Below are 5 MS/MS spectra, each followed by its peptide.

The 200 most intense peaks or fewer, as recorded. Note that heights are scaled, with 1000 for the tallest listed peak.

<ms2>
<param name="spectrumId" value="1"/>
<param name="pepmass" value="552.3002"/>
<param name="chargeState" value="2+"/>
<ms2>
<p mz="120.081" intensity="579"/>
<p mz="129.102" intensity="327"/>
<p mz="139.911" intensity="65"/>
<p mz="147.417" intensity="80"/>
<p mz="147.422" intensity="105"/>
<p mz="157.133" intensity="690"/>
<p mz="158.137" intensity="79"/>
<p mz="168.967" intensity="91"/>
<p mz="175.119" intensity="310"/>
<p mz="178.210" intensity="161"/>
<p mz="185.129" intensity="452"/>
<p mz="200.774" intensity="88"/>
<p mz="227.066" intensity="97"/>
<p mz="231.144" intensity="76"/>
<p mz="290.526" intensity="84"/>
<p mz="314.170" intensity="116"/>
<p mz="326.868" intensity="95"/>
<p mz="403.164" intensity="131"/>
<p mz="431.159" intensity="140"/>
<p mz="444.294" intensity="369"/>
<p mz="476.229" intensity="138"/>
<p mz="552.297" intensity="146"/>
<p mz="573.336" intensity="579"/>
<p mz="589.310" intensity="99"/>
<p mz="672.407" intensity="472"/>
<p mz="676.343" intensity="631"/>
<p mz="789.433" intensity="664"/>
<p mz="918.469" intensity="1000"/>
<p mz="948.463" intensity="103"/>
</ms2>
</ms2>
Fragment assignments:
| m/z | ion |
|---|---|
| 175.119 | y_1 |
| 476.229 | y_3 |
| 589.310 | y_4 |
| 676.343 | y_5 |
| 789.433 | y_6 |
| 918.469 | y_7 |
| 185.129 | b_2 |
| 314.170 | b_3 |
| 157.133 | a_2 |
| 158.137 | a_2 isotope |
Match: ALELSLWDR as its M+1 isotope - 99%
Intensity explained: 52%
Bonds covered: 6 of 8

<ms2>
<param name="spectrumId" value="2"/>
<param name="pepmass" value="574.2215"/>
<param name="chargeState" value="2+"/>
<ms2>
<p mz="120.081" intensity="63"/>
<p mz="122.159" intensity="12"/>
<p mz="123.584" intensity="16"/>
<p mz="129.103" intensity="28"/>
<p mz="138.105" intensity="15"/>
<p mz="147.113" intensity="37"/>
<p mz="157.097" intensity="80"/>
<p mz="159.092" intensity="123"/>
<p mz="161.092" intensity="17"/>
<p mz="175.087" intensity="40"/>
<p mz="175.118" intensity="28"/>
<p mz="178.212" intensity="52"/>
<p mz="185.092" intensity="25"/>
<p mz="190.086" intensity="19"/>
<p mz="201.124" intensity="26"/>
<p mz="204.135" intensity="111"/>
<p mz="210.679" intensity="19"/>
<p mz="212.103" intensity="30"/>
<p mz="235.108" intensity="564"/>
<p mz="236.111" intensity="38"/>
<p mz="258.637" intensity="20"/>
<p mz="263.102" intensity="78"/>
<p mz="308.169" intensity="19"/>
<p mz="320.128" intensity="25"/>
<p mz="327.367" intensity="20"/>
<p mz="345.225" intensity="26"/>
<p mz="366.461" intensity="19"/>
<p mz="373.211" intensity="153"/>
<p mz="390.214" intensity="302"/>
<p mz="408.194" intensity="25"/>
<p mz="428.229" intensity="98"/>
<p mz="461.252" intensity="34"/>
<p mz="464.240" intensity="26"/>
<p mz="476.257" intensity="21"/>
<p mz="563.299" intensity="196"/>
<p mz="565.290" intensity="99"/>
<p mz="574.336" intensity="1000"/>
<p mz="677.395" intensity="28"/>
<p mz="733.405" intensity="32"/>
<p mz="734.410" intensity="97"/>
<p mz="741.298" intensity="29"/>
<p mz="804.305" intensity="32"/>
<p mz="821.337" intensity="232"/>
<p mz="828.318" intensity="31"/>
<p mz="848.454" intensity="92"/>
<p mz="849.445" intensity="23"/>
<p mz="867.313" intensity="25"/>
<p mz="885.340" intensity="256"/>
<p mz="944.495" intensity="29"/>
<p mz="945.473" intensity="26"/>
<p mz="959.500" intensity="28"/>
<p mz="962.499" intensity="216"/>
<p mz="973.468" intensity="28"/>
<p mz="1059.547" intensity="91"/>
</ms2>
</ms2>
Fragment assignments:
| m/z | ion |
|---|---|
| 147.113 | y_1 |
| 408.194 | y_3 |
| 828.318 | y_6 |
| 885.340 | y_7 |
| 263.102 | b_2 |
| 320.128 | b_3 |
| 129.103 | y_1-18 |
| 821.337 | y_7-64 |
| 235.108 | a_2 |
| 120.081 | immonium F |
| 159.092 | immonium W |
| 236.111 | a_2 isotope |
Match: DFGSW(+31.99)DNM(+15.99)K - 85%
Intensity explained: 31%
Bonds covered: 4 of 8

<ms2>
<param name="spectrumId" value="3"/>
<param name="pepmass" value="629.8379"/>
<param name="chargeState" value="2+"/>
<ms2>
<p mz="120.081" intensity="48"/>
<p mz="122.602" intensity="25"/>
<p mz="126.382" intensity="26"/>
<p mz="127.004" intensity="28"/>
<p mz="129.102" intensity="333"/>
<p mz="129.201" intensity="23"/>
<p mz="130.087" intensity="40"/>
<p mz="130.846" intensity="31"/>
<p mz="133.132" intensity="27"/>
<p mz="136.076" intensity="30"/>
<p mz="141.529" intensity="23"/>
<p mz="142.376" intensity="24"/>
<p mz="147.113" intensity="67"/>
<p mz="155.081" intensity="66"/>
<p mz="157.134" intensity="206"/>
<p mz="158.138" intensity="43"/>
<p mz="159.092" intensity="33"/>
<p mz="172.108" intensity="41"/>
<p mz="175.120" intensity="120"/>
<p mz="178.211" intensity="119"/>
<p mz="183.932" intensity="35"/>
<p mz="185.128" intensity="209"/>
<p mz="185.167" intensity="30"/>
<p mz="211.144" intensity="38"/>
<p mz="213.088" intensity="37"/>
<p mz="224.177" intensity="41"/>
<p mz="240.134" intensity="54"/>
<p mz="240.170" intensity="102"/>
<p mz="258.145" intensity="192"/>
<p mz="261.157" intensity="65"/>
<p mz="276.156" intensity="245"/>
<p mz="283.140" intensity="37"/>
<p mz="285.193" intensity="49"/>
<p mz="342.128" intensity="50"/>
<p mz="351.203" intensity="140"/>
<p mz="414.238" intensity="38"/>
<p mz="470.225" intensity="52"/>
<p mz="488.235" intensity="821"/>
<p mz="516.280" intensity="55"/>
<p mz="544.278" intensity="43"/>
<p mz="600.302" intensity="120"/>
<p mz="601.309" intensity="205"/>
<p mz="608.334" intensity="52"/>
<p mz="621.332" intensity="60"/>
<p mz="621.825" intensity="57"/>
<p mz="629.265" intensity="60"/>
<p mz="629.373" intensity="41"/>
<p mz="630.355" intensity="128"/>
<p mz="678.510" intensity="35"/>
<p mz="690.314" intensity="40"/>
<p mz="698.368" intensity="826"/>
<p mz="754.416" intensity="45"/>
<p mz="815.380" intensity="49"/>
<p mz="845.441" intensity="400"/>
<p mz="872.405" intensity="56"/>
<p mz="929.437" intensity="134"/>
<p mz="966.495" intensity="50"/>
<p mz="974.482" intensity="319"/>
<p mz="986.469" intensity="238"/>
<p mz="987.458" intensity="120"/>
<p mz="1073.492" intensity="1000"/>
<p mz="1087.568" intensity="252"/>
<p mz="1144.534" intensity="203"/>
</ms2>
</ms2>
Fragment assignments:
| m/z | ion |
|---|---|
| 147.113 | y_1 |
| 276.156 | y_2 |
| 488.235 | y_4 |
| 698.368 | y_6 |
| 845.441 | y_7 |
| 974.482 | y_8 |
| 1087.568 | y_9 |
| 172.108 | b_1 |
| 285.193 | b_2 |
| 414.238 | b_3 |
| 129.102 | y_1-18 |
| 130.087 | y_1-17 |
| 258.145 | y_2-18 |
| 470.225 | y_4-18 |
| 754.416 | b_6-17 |
| 966.495 | b_8-17 |
| 621.332 | parent-17^2 |
| 211.144 | int PL |
| 213.088 | int PD |
| 342.128 | int PDE |
| 120.081 | immonium F |
Match: (+43.01)-KIEFPLPDEK - 90%
Intensity explained: 49%
Bonds covered: 7 of 9

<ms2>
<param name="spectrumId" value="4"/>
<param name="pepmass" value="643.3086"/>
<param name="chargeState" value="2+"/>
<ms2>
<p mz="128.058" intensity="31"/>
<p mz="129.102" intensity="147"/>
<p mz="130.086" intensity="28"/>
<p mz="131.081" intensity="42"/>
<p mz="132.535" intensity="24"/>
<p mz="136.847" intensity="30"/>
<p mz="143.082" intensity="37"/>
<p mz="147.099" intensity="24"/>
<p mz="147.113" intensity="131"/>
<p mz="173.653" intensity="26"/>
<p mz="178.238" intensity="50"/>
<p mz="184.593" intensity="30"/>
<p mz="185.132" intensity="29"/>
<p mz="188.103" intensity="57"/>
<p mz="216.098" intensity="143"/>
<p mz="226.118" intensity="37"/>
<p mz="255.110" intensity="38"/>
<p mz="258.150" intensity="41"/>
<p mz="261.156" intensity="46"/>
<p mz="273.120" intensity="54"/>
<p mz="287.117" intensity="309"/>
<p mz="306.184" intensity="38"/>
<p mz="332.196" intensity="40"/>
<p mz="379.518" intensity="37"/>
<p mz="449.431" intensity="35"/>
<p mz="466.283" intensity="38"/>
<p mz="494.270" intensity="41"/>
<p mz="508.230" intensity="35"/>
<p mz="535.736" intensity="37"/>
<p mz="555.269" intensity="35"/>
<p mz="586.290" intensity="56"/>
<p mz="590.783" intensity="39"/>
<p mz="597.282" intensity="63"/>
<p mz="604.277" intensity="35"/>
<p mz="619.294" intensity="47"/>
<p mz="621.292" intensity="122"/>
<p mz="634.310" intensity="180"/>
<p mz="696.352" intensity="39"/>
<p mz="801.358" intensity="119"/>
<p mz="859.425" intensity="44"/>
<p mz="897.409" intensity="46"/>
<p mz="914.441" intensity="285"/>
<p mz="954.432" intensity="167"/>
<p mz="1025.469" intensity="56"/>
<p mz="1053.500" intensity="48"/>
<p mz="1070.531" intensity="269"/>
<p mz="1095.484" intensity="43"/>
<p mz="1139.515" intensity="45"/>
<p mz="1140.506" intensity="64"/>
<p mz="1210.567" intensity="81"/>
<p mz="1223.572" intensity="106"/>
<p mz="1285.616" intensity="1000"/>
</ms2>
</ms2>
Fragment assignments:
| m/z | ion |
|---|---|
| 147.113 | y_1 |
| 261.156 | y_2 |
| 332.196 | y_3 |
| 801.358 | y_7 |
| 914.441 | y_8 |
| 1070.531 | y_10 |
| 586.290 | y_11^2 |
| 216.098 | b_2 |
| 273.120 | b_3 |
| 954.432 | b_9 |
| 1025.469 | b_10 |
| 1139.515 | b_11 |
| 129.102 | y_1-18 |
| 130.086 | y_1-17 |
| 897.409 | y_8-17 |
| 1053.500 | y_10-17 |
| 255.110 | b_3-18 |
| 188.103 | a_2 |
| 634.310 | parent-18^2 |
| 1285.616 | parent |
Match: NTGVLFANDANK with a sodium ion in place of a proton (+21.982 Da); the site is not settled - 90%
Protein's organism: Trichoplusia ni

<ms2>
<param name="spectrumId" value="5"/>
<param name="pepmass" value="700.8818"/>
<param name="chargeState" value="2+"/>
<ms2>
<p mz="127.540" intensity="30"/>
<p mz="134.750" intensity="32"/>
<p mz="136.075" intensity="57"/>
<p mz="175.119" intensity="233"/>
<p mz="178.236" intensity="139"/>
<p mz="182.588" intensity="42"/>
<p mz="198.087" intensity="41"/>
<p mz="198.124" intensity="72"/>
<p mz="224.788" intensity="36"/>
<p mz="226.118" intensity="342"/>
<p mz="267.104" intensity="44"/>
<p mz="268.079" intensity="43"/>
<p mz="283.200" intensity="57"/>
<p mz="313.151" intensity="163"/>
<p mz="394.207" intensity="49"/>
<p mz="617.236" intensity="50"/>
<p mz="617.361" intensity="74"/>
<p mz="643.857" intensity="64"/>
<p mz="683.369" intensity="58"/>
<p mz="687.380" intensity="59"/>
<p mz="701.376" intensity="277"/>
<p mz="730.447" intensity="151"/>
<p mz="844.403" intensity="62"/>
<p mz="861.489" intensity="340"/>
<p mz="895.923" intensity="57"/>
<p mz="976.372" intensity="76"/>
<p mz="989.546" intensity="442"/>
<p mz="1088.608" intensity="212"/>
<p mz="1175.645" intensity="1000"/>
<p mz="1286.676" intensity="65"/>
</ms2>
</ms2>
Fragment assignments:
| m/z | ion |
|---|---|
| 175.119 | y_1 |
| 617.361 | y_5 |
| 730.447 | y_6 |
| 861.489 | y_7 |
| 989.546 | y_8 |
| 1088.608 | y_9 |
| 1175.645 | y_10 |
| 226.118 | b_2 |
| 313.151 | b_3 |
| 1286.676 | y_11-17 |
| 394.207 | b_4-18 |
| 198.124 | a_2 |
Match: PQSVQMLTLLDR - 99%
Intensity explained: 72%
Bonds covered: 7 of 11
Protein's organism: Trichoplusia ni

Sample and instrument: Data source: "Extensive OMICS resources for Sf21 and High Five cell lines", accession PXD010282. The study's record names Spodoptera frugiperda and Trichoplusia ni. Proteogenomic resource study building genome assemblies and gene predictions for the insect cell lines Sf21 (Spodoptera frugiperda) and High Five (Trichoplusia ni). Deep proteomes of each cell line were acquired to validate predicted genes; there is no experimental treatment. The protease used was trypsin. Fragment peaks have been charge-reduced to 1+ wherever their charge could be determined.